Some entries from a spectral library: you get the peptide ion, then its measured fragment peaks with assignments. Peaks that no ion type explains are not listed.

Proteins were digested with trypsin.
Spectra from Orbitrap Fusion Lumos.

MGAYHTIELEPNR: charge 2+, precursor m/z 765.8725
m_z: 971.513 | i: 100.0 | ion: y8 / m_z: 1108.571 | i: 63.4 | ion: y9
m_z: 870.467 | i: 55.4 | ion: y7 / m_z: 757.377 | i: 52.4 | ion: y6
m_z: 386.214 | i: 42.5 | ion: y3 / m_z: 1090.562 | i: 36.7 | ion: y9-H2O
m_z: 260.106 | i: 28.4 | ion: b3 / m_z: 110.071 | i: 25.7 | ion: imm H
m_z: 628.341 | i: 23.3 | ion: y5 / m_z: 532.231 | i: 21.0 | ion: a5
m_z: 560.228 | i: 18.9 | ion: b5 / m_z: 369.187 | i: 18.3 | ion: y3-NH3
m_z: 756.865 | i: 17.4 | ion: precursor-H2O^2 / m_z: 136.076 | i: 12.2 | ion: imm Y
m_z: 189.069 | i: 11.8 | ion: b2 / m_z: 661.274 | i: 11.3 | ion: b6
m_z: 301.129 | i: 10.9 | ion: internal-YH / m_z: 175.118 | i: 9.2 | ion: y1
m_z: 953.498 | i: 9.0 | ion: y8-H2O / m_z: 1253.629 | i: 8.6 | ion: y10-H2O
m_z: 239.113 | i: 8.5 | ion: internal-HT / m_z: 643.261 | i: 8.3 | ion: b6-H2O
m_z: 515.256 | i: 7.1 | ion: y4 / m_z: 903.396 | i: 7.0 | ion: b8
m_z: 1145.520 | i: 6.9 | ion: b10 / m_z: 1399.693 | i: 5.4 | ion: y12
m_z: 1381.675 | i: 5.2 | ion: y12-H2O / m_z: 1016.483 | i: 4.7 | ion: b9
m_z: 756.352 | i: 4.6 | ion: b7-H2O / m_z: 774.354 | i: 4.5 | ion: b7
m_z: 1271.637 | i: 4.2 | ion: y10 / m_z: 633.281 | i: 4.2 | ion: a6
m_z: 1324.660 | i: 3.4 | ion: y11-H2O / m_z: 273.133 | i: 3.2 | ion: internal-YH-CO
m_z: 1127.509 | i: 3.2 | ion: b10-H2O
Posterior probability: 99%

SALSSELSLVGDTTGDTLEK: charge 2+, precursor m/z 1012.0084
m_z: 1036.478 | i: 100.0 | ion: y10 / m_z: 1135.554 | i: 75.2 | ion: y11
m_z: 1335.671 | i: 42.2 | ion: y13 / m_z: 1117.554 | i: 31.6 | ion: y11-H2O
m_z: 147.113 | i: 31.3 | ion: y1 / m_z: 864.432 | i: 25.6 | ion: y8
m_z: 979.466 | i: 23.7 | ion: y9 / m_z: 1248.615 | i: 23.7 | ion: y12
m_z: 129.102 | i: 20.7 | ion: y1-H2O / m_z: 490.287 | i: 18.2 | ion: y4
m_z: 557.254 | i: 17.4 | ion: b6-H2O / m_z: 130.086 | i: 16.2 | ion: y1-NH3
m_z: 341.182 | i: 15.4 | ion: b4-H2O / m_z: 1448.740 | i: 14.4 | ion: y14
m_z: 757.374 | i: 13.9 | ion: b8-H2O / m_z: 1018.474 | i: 11.5 | ion: y10-H2O
m_z: 763.388 | i: 10.6 | ion: y7 / m_z: 662.339 | i: 9.6 | ion: y6
Posterior probability: 99%

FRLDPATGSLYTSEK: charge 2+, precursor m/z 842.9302
m_z: 532.286 | i: 100.0 | ion: b4 / m_z: 1058.563 | i: 41.9 | ion: b10
m_z: 1153.570 | i: 35.0 | ion: y11 / m_z: 464.236 | i: 25.4 | ion: y4
m_z: 147.112 | i: 20.7 | ion: y1 / m_z: 1221.621 | i: 20.6 | ion: b11
m_z: 363.187 | i: 19.6 | ion: y3 / m_z: 136.076 | i: 19.5 | ion: imm Y
m_z: 945.474 | i: 18.1 | ion: b9 / m_z: 258.146 | i: 16.3 | ion: y2-H2O
m_z: 1030.559 | i: 14.8 | ion: a10 / m_z: 130.086 | i: 14.0 | ion: y1-NH3
m_z: 287.149 | i: 13.3 | ion: b2-NH3 / m_z: 1193.620 | i: 12.9 | ion: a11
m_z: 927.464 | i: 12.3 | ion: b9-H2O / m_z: 129.102 | i: 10.9 | ion: y1-H2O
m_z: 627.293 | i: 10.6 | ion: y5 / m_z: 276.155 | i: 10.1 | ion: y2
m_z: 833.920 | i: 9.3 | ion: precursor-H2O^2 / m_z: 473.242 | i: 6.3 | ion: b9^2
m_z: 304.176 | i: 5.1 | ion: b2 / m_z: 265.118 | i: 5.1 | ion: internal-YT
m_z: 801.422 | i: 4.2 | ion: b7
Posterior probability: 99%

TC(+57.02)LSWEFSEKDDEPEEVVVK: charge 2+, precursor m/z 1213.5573
m_z: 262.085 | i: 100.0 | ion: b2 / m_z: 356.145 | i: 59.6 | ion: internal-EPE
m_z: 246.180 | i: 46.5 | ion: y2 / m_z: 799.453 | i: 45.1 | ion: y7
m_z: 147.112 | i: 37.0 | ion: y1 / m_z: 345.249 | i: 33.6 | ion: y3
m_z: 444.190 | i: 32.5 | ion: b4-H2O / m_z: 375.169 | i: 31.7 | ion: b3
m_z: 129.102 | i: 31.6 | ion: y1-H2O / m_z: 455.214 | i: 30.1 | ion: internal-PEEV
m_z: 2426.113 | i: 28.7 | ion: precursor / m_z: 462.202 | i: 28.2 | ion: b4
m_z: 227.102 | i: 24.9 | ion: internal-EP / m_z: 274.119 | i: 24.8 | ion: internal-C(+57.02)L
m_z: 630.269 | i: 22.3 | ion: b5-H2O / m_z: 759.304 | i: 18.4 | ion: b6-H2O
m_z: 928.499 | i: 17.6 | ion: y8 / m_z: 444.318 | i: 16.2 | ion: y4
m_z: 1649.802 | i: 16.1 | ion: y14 / m_z: 554.282 | i: 15.3 | ion: internal-PEEVV
m_z: 403.159 | i: 14.7 | ion: internal-SWE / m_z: 159.091 | i: 13.6 | ion: imm W
m_z: 130.086 | i: 13.4 | ion: y1-NH3 / m_z: 1627.656 | i: 13.1 | ion: b13
m_z: 573.359 | i: 13.1 | ion: y5 / m_z: 343.142 | i: 10.9 | ion: internal-C(+57.02)LS-H2O
m_z: 234.089 | i: 10.8 | ion: a2 / m_z: 316.129 | i: 10.7 | ion: internal-WE
m_z: 1502.727 | i: 10.7 | ion: y13 / m_z: 361.156 | i: 10.3 | ion: internal-C(+57.02)LS
m_z: 199.144 | i: 10.0 | ion: internal-VV / m_z: 171.148 | i: 9.6 | ion: internal-VV-CO
m_z: 246.125 | i: 9.2 | ion: internal-C(+57.02)L-CO / m_z: 201.123 | i: 8.8 | ion: internal-LS
m_z: 1286.641 | i: 8.5 | ion: y11 / m_z: 777.321 | i: 8.3 | ion: b6
m_z: 1041.445 | i: 7.3 | ion: b17^2 / m_z: 228.169 | i: 6.5 | ion: y2-H2O
m_z: 199.108 | i: 6.4 | ion: internal-EP-CO
Posterior probability: 99%